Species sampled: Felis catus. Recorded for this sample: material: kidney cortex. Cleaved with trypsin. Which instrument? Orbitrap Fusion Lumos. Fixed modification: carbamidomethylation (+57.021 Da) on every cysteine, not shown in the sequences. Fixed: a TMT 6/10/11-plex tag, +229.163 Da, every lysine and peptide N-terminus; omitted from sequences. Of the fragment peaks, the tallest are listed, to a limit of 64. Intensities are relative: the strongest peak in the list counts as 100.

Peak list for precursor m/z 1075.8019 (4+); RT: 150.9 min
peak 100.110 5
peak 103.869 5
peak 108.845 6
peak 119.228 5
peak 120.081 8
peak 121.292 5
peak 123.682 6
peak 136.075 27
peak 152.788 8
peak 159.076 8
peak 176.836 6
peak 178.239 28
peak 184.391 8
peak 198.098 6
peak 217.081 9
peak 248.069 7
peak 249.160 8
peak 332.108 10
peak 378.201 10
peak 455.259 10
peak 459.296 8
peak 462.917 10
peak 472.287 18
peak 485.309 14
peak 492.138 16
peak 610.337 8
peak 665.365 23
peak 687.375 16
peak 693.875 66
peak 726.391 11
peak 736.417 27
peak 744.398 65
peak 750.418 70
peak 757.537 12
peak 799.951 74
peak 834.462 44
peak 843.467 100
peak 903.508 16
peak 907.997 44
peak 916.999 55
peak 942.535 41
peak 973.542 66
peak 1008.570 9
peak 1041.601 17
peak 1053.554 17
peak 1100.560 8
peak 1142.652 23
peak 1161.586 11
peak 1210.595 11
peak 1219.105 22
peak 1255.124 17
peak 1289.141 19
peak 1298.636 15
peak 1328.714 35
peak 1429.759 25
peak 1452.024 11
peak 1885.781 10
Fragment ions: {"imm(F)": 120.081, "imm(Y)": 136.075, "int AS": 159.076, "int SE": 217.081, "int CS": 248.069, "int SED": 332.108, "int YIT": 378.201, "y_4-NH3": 455.259, "y_4": 472.287, "b_5++": 485.309, "int CSED": 492.138, "b_8++": 665.365, "y_7": 687.375, "b_9++": 693.875, "y_8-H2O": 726.391, "y_8": 744.398, "b_10++": 750.418, "b_3": 757.537, "b_11++": 799.951, "b_12-H2O++": 834.462, "y_9": 843.467, "b_13-H2O++": 907.997, "b_13++": 916.999, "y_10": 942.535, "b_14++": 973.542, "y_11": 1041.601, "b_15++": 1053.554, "y_12": 1142.652, "b_17++": 1161.586, "b_18-NH3++": 1210.595, "b_18++": 1219.105, "b_20-H2O++": 1289.141, "y_14": 1328.714, "y_15": 1429.759}
Best candidate: IGKPDECAGIVSFLCSEDASYITGETVVVGGGTPSRL (99%)
Elemental formula: C181[13C]8H305N45[15N]2O62S2 | Calculated mass: 4299.1809 Da | Share of listed intensity explained: 81% | Bonds covered: 20 of 36 | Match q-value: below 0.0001